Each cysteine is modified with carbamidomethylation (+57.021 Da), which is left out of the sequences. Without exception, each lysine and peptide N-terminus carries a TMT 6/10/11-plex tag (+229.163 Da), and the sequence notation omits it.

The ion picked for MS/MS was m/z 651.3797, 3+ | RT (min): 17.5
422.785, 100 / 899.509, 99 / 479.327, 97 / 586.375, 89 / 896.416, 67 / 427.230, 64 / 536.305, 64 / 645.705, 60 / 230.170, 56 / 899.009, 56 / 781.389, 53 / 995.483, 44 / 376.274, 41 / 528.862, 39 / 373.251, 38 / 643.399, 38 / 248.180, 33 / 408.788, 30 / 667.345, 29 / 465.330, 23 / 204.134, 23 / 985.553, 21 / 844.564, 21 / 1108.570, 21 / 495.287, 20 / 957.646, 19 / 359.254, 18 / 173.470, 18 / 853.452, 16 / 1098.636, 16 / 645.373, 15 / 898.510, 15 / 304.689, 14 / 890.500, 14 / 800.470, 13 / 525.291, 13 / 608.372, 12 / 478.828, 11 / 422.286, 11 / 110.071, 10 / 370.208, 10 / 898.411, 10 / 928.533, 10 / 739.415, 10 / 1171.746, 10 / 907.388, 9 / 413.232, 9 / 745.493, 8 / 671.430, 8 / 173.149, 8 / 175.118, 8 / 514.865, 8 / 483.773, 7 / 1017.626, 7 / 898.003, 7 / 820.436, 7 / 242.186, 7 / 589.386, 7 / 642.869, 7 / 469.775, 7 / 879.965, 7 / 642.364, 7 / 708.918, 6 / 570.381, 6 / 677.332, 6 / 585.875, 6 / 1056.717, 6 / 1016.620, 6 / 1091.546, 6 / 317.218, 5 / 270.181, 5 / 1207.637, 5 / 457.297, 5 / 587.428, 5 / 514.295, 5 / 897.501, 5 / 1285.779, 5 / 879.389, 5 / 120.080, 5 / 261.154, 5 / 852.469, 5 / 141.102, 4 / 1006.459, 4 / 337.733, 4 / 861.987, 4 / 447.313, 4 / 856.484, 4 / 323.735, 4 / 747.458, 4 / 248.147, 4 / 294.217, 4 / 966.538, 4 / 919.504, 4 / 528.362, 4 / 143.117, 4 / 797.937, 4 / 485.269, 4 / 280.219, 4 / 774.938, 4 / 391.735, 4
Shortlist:
1) KSAVIVDNMCK (confidence 99%)
Mods: only the fixed ones
Explained intensity: 53%
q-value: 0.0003
Source protein: Elongation factor 3 (CTHT_0030910, G0S468)
Protein positions: 278-288
Observed mass: 1951.117 Da
Stretches of unproven order: none
Peak identities: 376.274 -> y1 | 536.305 -> y2 | 667.345 -> y3 | 781.389 -> y4 | 896.416 -> y5 | 995.483 -> y6 | 1108.570 -> y7 | 1207.637 -> y8 | 587.428 -> b1 | 294.217 -> b1^2+ | 337.733 -> b2^2+ | 745.493 -> b3 | 373.251 -> b3^2+ | 844.564 -> b4 | 422.785 -> b4^2+ | 957.646 -> b5 | 479.327 -> b5^2+ | 1056.717 -> b6 | 528.862 -> b6^2+ | 1171.746 -> b7 | 586.375 -> b7^2+ | 1285.779 -> b8 | 643.399 -> b8^2+ | 708.918 -> b9^2+ | 879.389 -> y5-NH3 | 1091.546 -> y7-NH3 | 645.373 -> precursor-H2O^3+ | 645.705 -> precursor-NH3^3+ | 230.170 -> cleaved tag

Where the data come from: Material from Thermochaetoides thermophila was analysed. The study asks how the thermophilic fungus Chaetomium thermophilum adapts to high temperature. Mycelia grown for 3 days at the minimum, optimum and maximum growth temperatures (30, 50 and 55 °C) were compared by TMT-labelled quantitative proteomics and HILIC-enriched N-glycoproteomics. Protease used: trypsin. MS/MS on Q Exactive Plus, fragmentation by HCD.